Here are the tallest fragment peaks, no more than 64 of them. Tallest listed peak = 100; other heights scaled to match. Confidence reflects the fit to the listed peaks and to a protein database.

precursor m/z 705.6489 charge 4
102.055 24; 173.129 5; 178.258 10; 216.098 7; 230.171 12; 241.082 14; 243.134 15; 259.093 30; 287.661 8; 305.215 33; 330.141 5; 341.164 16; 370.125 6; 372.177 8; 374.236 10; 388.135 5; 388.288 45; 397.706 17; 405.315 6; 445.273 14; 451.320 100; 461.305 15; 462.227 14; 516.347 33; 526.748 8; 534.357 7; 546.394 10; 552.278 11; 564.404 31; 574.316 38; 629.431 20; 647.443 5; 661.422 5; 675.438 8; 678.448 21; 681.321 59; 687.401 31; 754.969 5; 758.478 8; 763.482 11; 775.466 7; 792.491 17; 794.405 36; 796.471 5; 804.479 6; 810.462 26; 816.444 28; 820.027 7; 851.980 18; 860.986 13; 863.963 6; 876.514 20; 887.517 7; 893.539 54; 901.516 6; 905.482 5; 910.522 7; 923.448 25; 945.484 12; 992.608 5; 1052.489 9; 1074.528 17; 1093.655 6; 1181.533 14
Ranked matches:
#1 [TMTpro]-C[Carbamidomethyl]SELEEELK[TMTpro]TVTNNLK[TMTpro] (moderate, 75%)
Measured neutral mass: 2818.566 Da
Interpreted peaks:
451.320,y1
564.404,y2
678.448,y3
792.491,y4
893.539,y5
992.608,y6
1093.655,y7
763.482,y8++
820.027,y9++
552.278,b2
681.321,b3
794.405,b4
923.448,b5
1052.489,b6
1181.533,b7
863.963,b9++
546.394,y2-H2O
661.422,y3-NH3
775.466,y4-NH3
876.514,y5-NH3
754.969,y8-NH3++
905.482,b10-H2O++
216.098,internal TN
241.082,internal EE-H2O
243.134,internal EL
259.093,internal EE
330.141,internal TNN
370.125,internal EEE-H2O
372.177,internal ELE
388.135,internal EEE
516.347,internal K[TMTpro]T-H2O
534.357,internal K[TMTpro]T
629.431,internal LK[TMTpro]T-H2O
647.443,internal LK[TMTpro]T
675.438,internal ELK[TMTpro]
804.479,internal EELK[TMTpro]
102.055,immonium E
305.215,intact tag

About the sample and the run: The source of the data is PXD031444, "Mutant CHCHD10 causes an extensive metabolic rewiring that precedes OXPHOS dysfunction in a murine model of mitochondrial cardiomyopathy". The sample originates from Mus musculus. Sample details: material: heart. Cleaved with trypsin. Acquisition: HCD on Orbitrap Fusion Lumos.